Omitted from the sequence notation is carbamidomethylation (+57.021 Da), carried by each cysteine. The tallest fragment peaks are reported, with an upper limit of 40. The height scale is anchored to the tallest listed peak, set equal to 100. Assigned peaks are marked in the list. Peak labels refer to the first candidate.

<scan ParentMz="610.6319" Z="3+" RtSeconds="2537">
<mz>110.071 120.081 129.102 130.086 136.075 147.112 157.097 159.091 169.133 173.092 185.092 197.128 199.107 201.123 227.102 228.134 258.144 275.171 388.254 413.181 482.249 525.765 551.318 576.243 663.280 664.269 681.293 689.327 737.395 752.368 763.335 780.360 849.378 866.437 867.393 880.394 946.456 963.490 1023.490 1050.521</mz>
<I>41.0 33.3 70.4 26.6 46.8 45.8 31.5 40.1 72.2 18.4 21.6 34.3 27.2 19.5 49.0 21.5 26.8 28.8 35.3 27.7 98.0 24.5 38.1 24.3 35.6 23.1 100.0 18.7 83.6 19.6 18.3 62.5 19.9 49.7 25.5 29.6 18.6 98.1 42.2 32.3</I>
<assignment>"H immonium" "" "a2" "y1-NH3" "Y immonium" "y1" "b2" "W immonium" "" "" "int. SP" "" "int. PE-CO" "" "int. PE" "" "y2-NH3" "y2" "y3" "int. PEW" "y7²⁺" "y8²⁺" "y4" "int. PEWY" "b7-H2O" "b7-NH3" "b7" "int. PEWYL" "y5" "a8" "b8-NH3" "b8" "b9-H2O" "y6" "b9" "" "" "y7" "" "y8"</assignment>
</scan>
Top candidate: VGHDNTGVSPEWYLQK [firm, 99%]
Chemical formula: C82H120N22O26
Theoretical neutral mass: 1828.8744 Da
Error: -0.3 ppm
Share of listed intensity explained: 82%
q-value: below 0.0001
Source protein: Lipoxygenase homology domain-containing protein 1-like (LOC116308302, A0A6P8J4E4)
Residues: 1243-1258
Measured neutral mass: 1828.874 Da
Order not fixed by the main ion series: V1-G2, H3-G7

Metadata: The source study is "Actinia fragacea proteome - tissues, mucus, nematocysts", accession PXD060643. Sample from Actinia fragacea. Recorded for this sample: material: nematocysts; extract: SDT buffer protein extract, trypsin digest. For digestion, trypsin was used. Instrument used: Q Exactive HF.